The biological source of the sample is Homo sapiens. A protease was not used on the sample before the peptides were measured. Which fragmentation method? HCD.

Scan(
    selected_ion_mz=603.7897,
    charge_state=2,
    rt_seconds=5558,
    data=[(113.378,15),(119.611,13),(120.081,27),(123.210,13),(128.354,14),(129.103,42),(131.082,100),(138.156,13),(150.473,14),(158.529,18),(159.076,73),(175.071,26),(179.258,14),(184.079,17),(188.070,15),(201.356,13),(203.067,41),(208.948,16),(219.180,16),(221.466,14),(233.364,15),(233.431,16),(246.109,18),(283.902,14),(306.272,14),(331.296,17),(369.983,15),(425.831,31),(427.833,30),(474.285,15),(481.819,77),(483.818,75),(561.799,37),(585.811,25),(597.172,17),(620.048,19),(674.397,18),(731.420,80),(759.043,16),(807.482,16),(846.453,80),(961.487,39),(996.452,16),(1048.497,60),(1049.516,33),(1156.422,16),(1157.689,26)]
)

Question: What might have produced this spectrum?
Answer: {"SASDDGTVRIW": "99%"}

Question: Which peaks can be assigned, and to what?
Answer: a2 (131.08), b2 (159.08), b3 (246.11), y3 (474.29), y5 (674.40), y6 (731.42), y7 (846.45), y8 (961.49), y9 (1048.50)

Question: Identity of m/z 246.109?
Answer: Peak at m/z 246.109, assigned b3: the first 3 residues (SAS), charge 1+.

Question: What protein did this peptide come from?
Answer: WD repeat-containing protein 26 (WDR26, Q9H7D7), residues 631 to 641.

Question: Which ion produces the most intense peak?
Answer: You are looking at a2 at m/z 131.082, which corresponds to the first 2 residues (SA), charge 1+, minus CO.